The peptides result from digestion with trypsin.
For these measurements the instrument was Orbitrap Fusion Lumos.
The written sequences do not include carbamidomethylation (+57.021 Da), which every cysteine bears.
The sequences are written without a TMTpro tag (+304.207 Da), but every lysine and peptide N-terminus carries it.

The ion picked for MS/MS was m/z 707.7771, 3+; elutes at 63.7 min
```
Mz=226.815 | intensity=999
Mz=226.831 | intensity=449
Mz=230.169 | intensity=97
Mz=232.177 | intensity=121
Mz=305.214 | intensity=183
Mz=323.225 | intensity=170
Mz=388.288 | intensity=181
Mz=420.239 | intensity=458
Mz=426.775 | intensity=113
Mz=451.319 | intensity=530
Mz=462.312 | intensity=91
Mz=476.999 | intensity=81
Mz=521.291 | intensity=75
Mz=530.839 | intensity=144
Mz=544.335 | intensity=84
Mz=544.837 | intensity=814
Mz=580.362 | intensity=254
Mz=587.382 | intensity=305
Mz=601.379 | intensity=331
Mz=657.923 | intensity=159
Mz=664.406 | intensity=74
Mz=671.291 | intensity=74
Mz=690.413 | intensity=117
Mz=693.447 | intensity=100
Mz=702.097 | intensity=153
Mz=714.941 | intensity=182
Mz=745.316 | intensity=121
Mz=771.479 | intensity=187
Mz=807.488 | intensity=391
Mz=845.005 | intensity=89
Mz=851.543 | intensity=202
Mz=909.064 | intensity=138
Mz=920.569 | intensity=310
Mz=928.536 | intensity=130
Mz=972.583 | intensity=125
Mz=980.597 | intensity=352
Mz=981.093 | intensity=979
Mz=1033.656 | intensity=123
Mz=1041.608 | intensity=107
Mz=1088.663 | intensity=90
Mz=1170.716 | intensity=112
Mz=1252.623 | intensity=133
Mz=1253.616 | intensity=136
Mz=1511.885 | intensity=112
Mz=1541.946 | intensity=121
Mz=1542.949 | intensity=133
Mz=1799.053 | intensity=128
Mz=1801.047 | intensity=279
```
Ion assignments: 305.214 = tag ion; 420.239 = b1; 426.775 = b2^2; 451.319 = y1; 544.837 = b4^2; 580.362 = y2; 601.379 = b5^2; 657.923 = b6^2; 693.447 = y3; 702.097 = prec-17^3; 714.941 = b7^2; 771.479 = b8^2; 807.488 = y4; 851.543 = y9^2; 920.569 = y5; 1033.656 = y6; 1088.663 = b4; 1170.716 = y7; 1541.946 = b8; 1542.949 = b8 M+1
What it could be:
1. N(deam)KVHIINLEK, 0.99
Molecular formula: C78[13C]21H168N18[15N]6O25 | Calculated monoisotopic mass: 2120.3139 Da | Share of listed intensity explained: 46% | Bond coverage: 9 of 9 | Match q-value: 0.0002 | Measured neutral mass: 2120.309 Da | Stretches of unproven order: none